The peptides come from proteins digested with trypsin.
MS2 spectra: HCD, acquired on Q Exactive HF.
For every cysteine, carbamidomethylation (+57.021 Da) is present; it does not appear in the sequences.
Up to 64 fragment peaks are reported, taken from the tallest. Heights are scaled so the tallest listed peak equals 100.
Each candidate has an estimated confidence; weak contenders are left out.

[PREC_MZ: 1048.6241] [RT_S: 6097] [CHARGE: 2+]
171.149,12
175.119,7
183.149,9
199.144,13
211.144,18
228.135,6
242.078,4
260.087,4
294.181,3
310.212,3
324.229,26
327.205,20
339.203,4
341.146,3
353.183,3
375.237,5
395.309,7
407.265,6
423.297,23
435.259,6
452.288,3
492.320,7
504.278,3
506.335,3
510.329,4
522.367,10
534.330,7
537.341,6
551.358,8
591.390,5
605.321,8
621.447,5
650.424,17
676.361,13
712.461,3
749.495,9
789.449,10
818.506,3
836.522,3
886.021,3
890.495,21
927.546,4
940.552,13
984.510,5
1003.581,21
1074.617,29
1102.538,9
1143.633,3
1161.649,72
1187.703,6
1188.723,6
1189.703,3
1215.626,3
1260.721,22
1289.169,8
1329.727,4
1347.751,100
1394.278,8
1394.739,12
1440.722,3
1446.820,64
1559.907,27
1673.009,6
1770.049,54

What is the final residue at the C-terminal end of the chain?
Arginine, symbol R.

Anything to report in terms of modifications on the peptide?
Modifications to report: none.

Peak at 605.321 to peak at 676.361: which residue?
The spacing comes out at 71.040. That corresponds to alanine (A), residue mass 71.037.

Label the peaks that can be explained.
175.119 y1 +R, 375.237 y3 +TV, 504.278 y4 +E, 605.321 y5 +T, 676.361 y6 +A, 789.449 y7 +L, 890.495 y8 +T, 1003.581 y9 +L, 1074.617 y10 +A, 1161.649 y11 +S, 1260.721 y12 +V, 1347.751 y13 +S, 1446.820 y14 +V, 1559.907 y15 +L, 1770.049 y17 +PL, 199.144 b2 +VV, 327.205 b3 +Q, 537.341 b5 +PL, 650.424 b6 +L, 749.495 b7 +V, 836.522 b8 +S, 1143.633 y11-H2O, 940.552 y18-H2O^2, 171.149 a2, 183.149 int PL-CO, 211.144 int PL, 228.135 int VQ, 324.229 int PLL, 339.203 int QPL, 423.297 int PLLV, 452.288 int QPLL, 510.329 int PLLVS

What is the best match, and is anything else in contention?
VVQPLLVSVSALTLATETVR, probability 0.99

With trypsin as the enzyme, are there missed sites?
Missed sites: 0.

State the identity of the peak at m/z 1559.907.
The identity of the m/z 1559.907 peak is y15: the last 15 residues (LVSVSALTLATETVR), charge 1+.

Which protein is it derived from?
T-complex protein 1 subunit delta (CCT4, P50991), residues 508 to 527.